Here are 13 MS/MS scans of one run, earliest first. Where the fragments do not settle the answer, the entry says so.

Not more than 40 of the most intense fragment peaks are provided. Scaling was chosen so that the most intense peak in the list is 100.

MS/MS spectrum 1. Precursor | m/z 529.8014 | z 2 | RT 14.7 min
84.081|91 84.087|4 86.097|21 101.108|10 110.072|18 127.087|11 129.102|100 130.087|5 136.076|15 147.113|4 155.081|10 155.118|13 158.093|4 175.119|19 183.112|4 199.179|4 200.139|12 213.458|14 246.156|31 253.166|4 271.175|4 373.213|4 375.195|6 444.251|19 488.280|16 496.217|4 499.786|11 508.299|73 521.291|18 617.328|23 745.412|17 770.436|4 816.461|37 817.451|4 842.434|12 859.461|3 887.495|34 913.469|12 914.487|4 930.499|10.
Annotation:
- 175.119: y(1) +R
- 246.156: y(2) +A
- 375.195: y(3) +E
- 859.461: y(8)
- 930.499: y(9) +A
- 200.139: b(2) +KA
- 271.175: b(3) +A
- 158.093: y(1)-NH3
- 842.434: y(8)-NH3
- 913.469: y(9)-NH3
- 183.112: b(2)-NH3
- 253.166: b(3)-H2O
- 101.108: a(1)
- 521.291: p-NH3++
- 84.081: Imm-K-NH3
Candidates:
  KAADKVAEAR, probability 0.90
Precursor mass error: +0.2 ppm
Protein: V-type proton ATPase subunit G (DPMN_153134, A0A9D4FIW9)

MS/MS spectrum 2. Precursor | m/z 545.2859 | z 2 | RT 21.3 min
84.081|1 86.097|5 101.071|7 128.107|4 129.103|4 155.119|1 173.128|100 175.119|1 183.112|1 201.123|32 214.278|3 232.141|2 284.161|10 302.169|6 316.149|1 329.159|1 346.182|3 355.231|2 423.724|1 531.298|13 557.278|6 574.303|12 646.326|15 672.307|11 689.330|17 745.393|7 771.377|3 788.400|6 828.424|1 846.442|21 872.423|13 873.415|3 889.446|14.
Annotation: no ion series assigned
Candidates: unassigned

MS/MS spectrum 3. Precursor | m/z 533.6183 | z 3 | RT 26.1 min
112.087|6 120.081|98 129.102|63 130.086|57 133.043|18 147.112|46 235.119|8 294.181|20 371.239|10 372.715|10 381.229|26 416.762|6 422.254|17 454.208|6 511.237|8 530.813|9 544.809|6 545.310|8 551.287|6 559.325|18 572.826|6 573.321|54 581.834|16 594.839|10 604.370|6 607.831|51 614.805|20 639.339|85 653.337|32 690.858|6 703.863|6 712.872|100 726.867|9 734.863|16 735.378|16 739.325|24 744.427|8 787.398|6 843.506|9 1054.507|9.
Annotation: no ion series assigned
Candidates: no confident match

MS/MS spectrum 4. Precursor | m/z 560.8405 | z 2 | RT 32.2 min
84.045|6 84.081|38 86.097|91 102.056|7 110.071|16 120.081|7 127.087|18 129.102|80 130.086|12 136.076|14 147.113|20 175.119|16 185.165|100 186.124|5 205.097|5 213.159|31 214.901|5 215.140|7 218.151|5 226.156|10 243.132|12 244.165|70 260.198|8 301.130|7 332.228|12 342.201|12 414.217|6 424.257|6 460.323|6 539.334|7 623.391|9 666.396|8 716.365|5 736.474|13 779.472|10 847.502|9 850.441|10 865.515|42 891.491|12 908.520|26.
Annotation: no ion series assigned
Candidates: no reliable match

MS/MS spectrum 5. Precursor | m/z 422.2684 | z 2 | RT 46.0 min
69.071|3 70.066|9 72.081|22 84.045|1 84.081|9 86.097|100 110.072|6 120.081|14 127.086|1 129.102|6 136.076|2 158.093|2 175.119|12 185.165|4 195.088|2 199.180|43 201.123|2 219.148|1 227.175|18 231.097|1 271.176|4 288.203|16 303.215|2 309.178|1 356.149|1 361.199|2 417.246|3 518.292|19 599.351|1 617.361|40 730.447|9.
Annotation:
- 175.119: y(1) +R
- 288.203: y(2) +I
- 417.246: y(3) +E
- 518.292: y(4) +T
- 617.361: y(5) +V
- 730.447: y(6) +L
- 227.175: b(2) +IL
- 158.093: y(1)-NH3
- 271.176: y(2)-NH3
- 599.351: y(5)-H2O
- 199.180: a(2)
- 201.123: int VT
- 231.097: int TE
- 72.081: Imm-V
- 84.045: Imm-E-H2O
- 86.097: Imm-L/I
Candidates:
  ILVTEIR, probability 0.98
Precursor mass error: -0.4 ppm
Protein: Vacuolar protein sorting-associated protein 41 homolog (DPMN_060078, A0A9D4C4Y4)

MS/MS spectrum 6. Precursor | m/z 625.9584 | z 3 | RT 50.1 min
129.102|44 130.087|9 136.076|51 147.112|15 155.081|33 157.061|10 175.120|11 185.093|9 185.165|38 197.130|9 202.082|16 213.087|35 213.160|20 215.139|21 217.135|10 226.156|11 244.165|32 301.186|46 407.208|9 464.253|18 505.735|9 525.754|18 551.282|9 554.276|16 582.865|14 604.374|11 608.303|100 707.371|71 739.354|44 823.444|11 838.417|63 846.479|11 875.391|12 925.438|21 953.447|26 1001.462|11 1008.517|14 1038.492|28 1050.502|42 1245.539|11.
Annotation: no ion series assigned
Candidates: no peptide assigned

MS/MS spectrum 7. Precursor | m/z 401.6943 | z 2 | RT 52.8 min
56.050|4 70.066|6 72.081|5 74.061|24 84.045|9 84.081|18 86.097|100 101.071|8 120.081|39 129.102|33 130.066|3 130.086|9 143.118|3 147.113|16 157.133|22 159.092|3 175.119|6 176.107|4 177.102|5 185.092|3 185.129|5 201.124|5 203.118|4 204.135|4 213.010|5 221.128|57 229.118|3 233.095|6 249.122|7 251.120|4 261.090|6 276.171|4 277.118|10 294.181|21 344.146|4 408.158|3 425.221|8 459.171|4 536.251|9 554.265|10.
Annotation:
- 147.113: y(1) +K
- 204.135: y(2) +G
- 233.095: b(2) +TM
- 129.102: y(1)-H2O
- 130.086: y(1)-NH3
- 74.061: a(1)
- 84.045: Imm-Q-NH3
- 84.081: Imm-K-NH3
- 101.071: Imm-Q
Candidates:
  TMHQTGK, probability 0.25

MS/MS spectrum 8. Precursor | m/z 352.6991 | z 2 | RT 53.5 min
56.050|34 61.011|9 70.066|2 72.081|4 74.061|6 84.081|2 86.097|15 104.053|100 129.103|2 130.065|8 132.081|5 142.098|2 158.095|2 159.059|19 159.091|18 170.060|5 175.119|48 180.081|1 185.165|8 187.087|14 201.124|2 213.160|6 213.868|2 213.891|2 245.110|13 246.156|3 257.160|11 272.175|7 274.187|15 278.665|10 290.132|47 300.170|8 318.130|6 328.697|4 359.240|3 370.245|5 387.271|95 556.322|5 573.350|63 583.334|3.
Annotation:
- 175.119: y(1) +R
- 274.187: y(2) +V
- 573.350: y(6)
- 158.095: y(1)-NH3
- 257.160: y(2)-NH3
- 556.322: y(6)-NH3
- 278.665: y(6)-NH3++
- 72.081: Imm-V
- 84.081: Imm-K-NH3
- 104.053: Imm-M
Candidates:
  MKGGGVR, probability 0.30

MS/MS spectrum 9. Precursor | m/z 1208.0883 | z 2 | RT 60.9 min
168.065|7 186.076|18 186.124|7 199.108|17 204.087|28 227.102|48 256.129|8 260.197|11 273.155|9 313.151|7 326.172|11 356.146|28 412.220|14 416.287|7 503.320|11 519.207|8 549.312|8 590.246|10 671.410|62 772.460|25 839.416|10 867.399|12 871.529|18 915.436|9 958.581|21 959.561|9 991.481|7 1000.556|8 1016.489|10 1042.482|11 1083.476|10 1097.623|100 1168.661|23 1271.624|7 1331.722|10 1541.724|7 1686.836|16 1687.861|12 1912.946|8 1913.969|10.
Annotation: no ion series assigned
Candidates: unidentified

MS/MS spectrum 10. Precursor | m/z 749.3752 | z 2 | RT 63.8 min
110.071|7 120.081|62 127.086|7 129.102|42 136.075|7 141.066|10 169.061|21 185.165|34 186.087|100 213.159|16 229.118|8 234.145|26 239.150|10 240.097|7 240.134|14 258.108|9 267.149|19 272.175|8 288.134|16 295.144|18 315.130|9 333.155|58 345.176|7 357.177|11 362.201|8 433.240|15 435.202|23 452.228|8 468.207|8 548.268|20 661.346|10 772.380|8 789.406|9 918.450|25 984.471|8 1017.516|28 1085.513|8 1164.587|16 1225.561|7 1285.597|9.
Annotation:
- 234.145: y(2) +KS
- 362.201: y(3) +Q
- 433.240: y(4) +A
- 548.268: y(5) +D
- 661.346: y(6) +I
- 789.406: y(7) +Q
- 918.450: y(8) +E
- 1017.516: y(9) +V
- 1164.587: y(10) +F
- 186.087: b(2) +AN
- 333.155: b(3) +F
- 345.176: y(3)-NH3
- 772.380: y(7)-NH3
- 169.061: b(2)-NH3
- 229.118: int VE
- 240.097: int EQ-H2O
- 258.108: int EQ
- 267.149: int FF-CO
- 295.144: int FF
- 315.130: int DAQ
- 357.177: int VEQ
- 120.081: Imm-F
Candidates:
  ANFFVEQIDAQKS isolated at M+1, probability 0.90

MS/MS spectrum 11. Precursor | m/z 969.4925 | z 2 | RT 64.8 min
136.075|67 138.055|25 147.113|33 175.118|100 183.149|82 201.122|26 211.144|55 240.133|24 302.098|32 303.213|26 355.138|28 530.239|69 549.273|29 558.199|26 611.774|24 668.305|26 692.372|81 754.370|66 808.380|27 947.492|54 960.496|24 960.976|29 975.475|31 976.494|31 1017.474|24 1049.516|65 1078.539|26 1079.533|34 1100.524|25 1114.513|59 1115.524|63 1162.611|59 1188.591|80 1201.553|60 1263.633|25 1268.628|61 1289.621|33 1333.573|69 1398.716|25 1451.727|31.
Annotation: no ion series assigned
Candidates: no reliable match

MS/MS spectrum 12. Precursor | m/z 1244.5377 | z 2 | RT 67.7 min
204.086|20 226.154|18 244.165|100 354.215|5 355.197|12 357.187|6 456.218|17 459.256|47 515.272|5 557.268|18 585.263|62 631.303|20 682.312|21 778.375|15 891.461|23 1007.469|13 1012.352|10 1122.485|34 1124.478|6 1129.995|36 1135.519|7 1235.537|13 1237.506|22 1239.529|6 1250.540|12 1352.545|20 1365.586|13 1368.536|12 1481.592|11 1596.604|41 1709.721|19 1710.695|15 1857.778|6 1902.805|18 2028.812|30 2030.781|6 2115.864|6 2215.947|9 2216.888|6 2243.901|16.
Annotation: no ion series assigned
Candidates: unassigned

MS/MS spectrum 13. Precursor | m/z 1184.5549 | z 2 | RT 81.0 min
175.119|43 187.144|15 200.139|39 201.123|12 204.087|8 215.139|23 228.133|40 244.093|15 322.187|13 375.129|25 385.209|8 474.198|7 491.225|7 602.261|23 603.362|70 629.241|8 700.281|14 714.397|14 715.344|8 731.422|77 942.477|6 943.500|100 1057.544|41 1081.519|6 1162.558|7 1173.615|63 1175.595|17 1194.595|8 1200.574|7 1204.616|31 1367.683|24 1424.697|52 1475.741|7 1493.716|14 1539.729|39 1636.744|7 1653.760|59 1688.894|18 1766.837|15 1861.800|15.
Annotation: no ion series assigned
Candidates: unknown
Several fragments fit a peptide of similar m/z: NIMDQINNGYFNPDQPALFR, charge 2, m/z 1184.06; its peaks: y(1) 175.119, b(2) 228.133, y(2) 322.187, b(4) 474.198, b(5) 602.261, y(5) 603.362, b(6) 715.344, y(6) 731.422, y(8) 943.500, y(9) 1057.544, y(10) 1204.616, y(11) 1367.683, y(12) 1424.697

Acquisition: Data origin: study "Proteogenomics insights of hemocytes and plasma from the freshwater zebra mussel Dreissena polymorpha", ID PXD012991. Organism(s): Dreissena polymorpha. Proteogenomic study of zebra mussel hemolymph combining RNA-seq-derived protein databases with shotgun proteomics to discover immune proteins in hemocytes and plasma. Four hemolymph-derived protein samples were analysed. The digest was prepared with trypsin. Which instrument? Q Exactive.